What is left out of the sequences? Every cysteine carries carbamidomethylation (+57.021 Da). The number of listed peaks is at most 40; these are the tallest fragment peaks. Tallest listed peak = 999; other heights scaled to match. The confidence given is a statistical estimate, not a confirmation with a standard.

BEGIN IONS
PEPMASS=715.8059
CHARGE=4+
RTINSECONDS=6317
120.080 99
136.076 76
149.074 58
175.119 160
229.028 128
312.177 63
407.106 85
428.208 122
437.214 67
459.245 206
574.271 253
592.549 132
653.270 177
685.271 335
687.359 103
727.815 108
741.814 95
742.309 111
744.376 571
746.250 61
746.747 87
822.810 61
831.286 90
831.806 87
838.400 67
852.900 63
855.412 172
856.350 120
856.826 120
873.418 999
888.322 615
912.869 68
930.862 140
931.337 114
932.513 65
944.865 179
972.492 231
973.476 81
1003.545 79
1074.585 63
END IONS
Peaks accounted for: y_1+ +R = 175.119 | y_2+ +H = 312.177 | y_3+ +F = 459.245 | y_4+ +D = 574.271 | y_5+ +L = 687.359 | y_6+ +G = 744.376 | y_7+ +E = 873.418 | y_7++ = 437.214 | y_8+ +V = 972.492 | b_3+ +MCD = 407.106 | y_7-H2O+ = 855.412 | y_7-H2O++ = 428.208 | Imm-F = 120.080
Candidate: MCDP(+15.99)GMTAFEPEALGNLVEGLDFHR + a calcium ion in place of two protons (+37.947 Da) (site open) (prob. 25%) or MCDPGM(+15.99)TAFEPEALGNLVEGLDFHR, carrying a calcium ion in place of two protons (+37.947 Da) at an undetermined site (prob. 10%)

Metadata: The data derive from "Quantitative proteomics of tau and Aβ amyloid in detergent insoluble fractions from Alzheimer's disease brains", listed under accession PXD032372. Sample from Homo sapiens. Experimental condition: material: frontal cortex; clinical group: Alzheimer's disease. The proteins underwent trypsin digestion. Note that the data were acquired on Orbitrap Eclipse with HCD fragmentation.